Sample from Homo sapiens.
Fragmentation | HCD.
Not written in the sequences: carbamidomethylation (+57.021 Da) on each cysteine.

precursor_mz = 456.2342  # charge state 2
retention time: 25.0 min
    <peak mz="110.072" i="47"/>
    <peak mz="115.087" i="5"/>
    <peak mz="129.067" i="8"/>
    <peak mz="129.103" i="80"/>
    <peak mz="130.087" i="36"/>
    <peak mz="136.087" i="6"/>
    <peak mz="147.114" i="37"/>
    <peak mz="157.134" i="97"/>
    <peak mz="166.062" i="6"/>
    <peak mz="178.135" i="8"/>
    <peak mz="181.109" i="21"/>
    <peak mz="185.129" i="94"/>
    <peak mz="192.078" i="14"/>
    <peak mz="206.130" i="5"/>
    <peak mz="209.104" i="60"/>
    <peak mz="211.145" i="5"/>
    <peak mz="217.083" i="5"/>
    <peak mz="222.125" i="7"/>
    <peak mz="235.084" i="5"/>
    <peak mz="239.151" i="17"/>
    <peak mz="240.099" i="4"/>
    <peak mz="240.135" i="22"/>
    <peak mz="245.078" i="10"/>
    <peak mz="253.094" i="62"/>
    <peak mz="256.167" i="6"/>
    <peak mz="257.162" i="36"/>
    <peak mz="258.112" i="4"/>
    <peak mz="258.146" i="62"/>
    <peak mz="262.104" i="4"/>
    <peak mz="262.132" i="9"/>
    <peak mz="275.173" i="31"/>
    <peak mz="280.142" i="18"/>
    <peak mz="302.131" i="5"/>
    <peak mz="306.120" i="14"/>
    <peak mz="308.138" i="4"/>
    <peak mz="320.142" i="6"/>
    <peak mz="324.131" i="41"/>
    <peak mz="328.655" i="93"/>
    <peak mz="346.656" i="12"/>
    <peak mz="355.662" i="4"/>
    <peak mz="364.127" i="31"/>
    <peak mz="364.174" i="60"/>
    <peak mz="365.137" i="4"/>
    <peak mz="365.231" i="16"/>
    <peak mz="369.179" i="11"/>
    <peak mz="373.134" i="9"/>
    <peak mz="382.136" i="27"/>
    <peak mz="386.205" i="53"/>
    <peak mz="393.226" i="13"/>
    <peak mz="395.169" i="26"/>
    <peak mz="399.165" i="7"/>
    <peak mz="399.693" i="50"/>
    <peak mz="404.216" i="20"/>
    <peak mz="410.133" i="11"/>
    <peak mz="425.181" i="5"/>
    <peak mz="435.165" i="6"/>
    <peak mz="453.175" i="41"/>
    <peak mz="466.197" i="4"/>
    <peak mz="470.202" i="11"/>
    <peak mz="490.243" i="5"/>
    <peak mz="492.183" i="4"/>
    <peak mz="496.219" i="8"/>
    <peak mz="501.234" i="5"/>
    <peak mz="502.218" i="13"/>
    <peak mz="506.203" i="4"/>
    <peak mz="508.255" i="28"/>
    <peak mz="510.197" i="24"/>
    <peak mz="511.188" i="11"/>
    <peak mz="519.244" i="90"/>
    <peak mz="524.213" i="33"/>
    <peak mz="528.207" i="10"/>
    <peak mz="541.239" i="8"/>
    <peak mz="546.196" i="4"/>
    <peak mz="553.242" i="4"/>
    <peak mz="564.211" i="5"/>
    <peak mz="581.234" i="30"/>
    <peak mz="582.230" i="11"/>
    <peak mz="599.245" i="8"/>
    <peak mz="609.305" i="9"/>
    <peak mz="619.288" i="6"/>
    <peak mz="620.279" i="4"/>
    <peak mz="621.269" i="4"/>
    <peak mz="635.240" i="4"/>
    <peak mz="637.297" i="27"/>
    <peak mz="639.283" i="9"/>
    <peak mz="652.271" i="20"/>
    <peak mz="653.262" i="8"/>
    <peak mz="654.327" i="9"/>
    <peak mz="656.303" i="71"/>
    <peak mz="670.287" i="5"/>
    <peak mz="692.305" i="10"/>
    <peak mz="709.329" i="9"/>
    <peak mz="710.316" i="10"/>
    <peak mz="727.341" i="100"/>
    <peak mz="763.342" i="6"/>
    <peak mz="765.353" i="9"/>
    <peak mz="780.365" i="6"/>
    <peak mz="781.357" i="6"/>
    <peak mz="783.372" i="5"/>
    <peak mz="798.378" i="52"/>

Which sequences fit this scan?
LAAHDEQK (high, 99%)

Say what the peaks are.
110.072	H immonium
129.103	y1-H2O
130.087	y1-NH3
147.114	y1
157.134	a2
181.109	internal AH-CO
185.129	b2
209.104	internal AH
217.083	internal DE-CO
240.099	internal EQ-H2O
245.078	internal DE
253.094	internal HD
256.167	b3
257.162	y2-H2O
258.112	internal EQ
258.146	y2-NH3
275.173	y2
280.142	internal AAH
320.142	y5-NH3^2
324.131	internal AHD
328.655	y5^2
355.662	y6-NH3^2
364.127	internal HDE-H2O
364.174	y6^2
365.231	a4
382.136	internal HDE
386.205	y3-H2O
393.226	b4
395.169	internal AAHD
399.693	y7^2
404.216	y3
453.175	internal AHDE
490.243	b5-H2O
501.234	y4-H2O
502.218	y4-NH3
508.255	b5
510.197	internal HDEQ
519.244	y4
609.305	a6
619.288	b6-H2O
637.297	b6
639.283	y5-NH3
656.303	y5
709.329	y6-H2O
710.316	y6-NH3
727.341	y6
765.353	b7
780.365	y7-H2O
781.357	y7-NH3
798.378	y7

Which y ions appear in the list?
y1, y2, y3, y4, y5, y6 and y7.

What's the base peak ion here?
Assignment for m/z 727.341: y6, i.e. the last 6 residues (AHDEQK), charge 1+.

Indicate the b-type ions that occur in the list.
b2, b3, b4, b5, b6 and b7.

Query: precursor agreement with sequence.
The theoretical m/z is 456.2327, which gives an error of +3.3 ppm.